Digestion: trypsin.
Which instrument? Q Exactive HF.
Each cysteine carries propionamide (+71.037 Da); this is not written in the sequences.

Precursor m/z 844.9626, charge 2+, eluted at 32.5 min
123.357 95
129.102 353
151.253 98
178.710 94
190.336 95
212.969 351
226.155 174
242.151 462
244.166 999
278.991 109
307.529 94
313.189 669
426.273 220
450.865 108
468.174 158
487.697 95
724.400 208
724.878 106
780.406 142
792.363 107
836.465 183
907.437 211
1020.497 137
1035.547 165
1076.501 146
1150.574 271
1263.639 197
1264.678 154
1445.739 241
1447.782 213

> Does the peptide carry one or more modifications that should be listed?
No, none to report.

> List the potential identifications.
IQALLDKYNEEKPK
Assignment confidence: very high, 99%

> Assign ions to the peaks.
y2 (244.166) | y7 (907.437) | y8 (1035.547) | y9 (1150.574) | y10 (1263.639) | y12 (1447.782) | y12(2+) (724.400) | b2 (242.151) | b3 (313.189) | b4 (426.273) | b12 (1445.739) | y1-18 (129.102) | y2-18 (226.155) | precursor-17(2+) (836.465)

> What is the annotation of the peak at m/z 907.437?
The ion y7 accounts for m/z 907.437: the last 7 residues (YNEEKPK), charge 1+.

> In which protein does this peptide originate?
Catalase (CAT, P00432), residues 493 to 506.